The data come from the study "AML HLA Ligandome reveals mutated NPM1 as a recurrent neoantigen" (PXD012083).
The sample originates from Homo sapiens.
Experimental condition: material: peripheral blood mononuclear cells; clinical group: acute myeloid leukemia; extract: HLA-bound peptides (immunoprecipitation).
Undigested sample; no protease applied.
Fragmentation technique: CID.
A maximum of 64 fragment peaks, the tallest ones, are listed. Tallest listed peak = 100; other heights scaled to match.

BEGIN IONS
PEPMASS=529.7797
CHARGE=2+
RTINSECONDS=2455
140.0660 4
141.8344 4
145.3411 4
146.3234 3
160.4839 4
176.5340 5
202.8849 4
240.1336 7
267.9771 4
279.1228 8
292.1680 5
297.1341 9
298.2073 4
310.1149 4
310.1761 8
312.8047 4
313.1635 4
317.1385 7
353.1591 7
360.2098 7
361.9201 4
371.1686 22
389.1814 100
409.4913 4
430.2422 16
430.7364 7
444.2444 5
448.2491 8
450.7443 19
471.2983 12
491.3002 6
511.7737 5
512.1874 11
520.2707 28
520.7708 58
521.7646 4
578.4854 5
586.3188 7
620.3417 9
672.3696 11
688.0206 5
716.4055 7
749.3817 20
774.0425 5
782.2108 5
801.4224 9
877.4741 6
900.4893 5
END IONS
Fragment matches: 310.1761 [y2]; 672.3696 [y5]; 900.4893 [y7]; 450.7443 [y7^2]; 586.3188 [b6]; 749.3817 [b7]; 877.4741 [b8]; 240.1336 [b3-H2O]; 520.7708 [parent-H2O^2]; 491.3002 [int. KAYK]
Candidate peptides:
  GTVEKAYKY (0.99)
Molecular formula: C49H75N11O15 | Calculated monoisotopic mass: 1057.5444 Da | Share of listed intensity explained: 29% | Cleavages seen: 5 of 8 | Protein match: Zinc finger protein 606 (ZNF606, Q8WXB4) | Residues: 366-374 | Measured neutral mass: 1057.545 Da | Residues the ladder does not order: G1-T2, V3-E4, K5-A6